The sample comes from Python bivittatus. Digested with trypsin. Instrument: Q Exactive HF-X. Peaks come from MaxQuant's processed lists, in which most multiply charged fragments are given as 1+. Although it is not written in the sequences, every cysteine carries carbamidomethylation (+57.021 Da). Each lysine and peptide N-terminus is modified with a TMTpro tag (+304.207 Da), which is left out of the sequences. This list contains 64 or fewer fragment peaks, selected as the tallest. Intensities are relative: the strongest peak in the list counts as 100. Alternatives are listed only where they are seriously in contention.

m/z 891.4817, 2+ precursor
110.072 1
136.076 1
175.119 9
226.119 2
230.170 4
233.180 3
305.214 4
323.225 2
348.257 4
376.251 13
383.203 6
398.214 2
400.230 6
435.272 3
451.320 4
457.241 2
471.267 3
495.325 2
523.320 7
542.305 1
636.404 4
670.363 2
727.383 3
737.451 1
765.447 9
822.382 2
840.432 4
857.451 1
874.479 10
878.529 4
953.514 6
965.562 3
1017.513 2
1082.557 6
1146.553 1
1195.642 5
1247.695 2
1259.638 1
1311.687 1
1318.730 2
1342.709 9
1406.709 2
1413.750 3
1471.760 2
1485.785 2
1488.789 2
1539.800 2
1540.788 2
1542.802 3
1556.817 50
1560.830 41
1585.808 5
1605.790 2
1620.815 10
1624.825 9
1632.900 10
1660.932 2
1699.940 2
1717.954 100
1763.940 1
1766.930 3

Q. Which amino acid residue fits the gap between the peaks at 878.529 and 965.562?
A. Subtraction gives 87.033, which matches the residue mass of serine (S) (87.032).

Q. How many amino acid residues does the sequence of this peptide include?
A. It has 13 residues.

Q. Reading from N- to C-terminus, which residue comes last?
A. Arginine (R)

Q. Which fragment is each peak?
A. 175.119: y1 | 305.214: intact tag | 348.257: a1 | 376.251: b1 | 383.203: y3-NH3 | 400.230: y3 | 471.267: y4 | 495.325: a2 | 523.320: b2 | 542.305: y5 | 636.404: b3 | 670.363: y6 | 737.451: a4 | 765.447: b4 | 840.432: y8-CH4SO | 878.529: b5 | 953.514: y9-CH4SO | 965.562: b6 | 1017.513: y9 | 1082.557: y10-CH4SO | 1146.553: y10 | 1195.642: y11-CH4SO | 1247.695: b9-CH4SO | 1259.638: y11 | 1311.687: b9 | 1318.730: b10-CH4SO | 1342.709: y12-CH4SO | 1406.709: y12

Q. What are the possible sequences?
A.
1. AFLELSM(ox)QAAPQR (firm, 99%)

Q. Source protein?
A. Phosphoacetylglucosamine mutase (PGM3, A0A9F5IP05), residues 190 to 202.

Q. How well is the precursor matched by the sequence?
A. Referenced to the computed m/z of 891.4806, the error is +1.2 ppm.

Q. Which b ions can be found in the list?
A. b1, b2, b3, b4, b5, b6 and b9.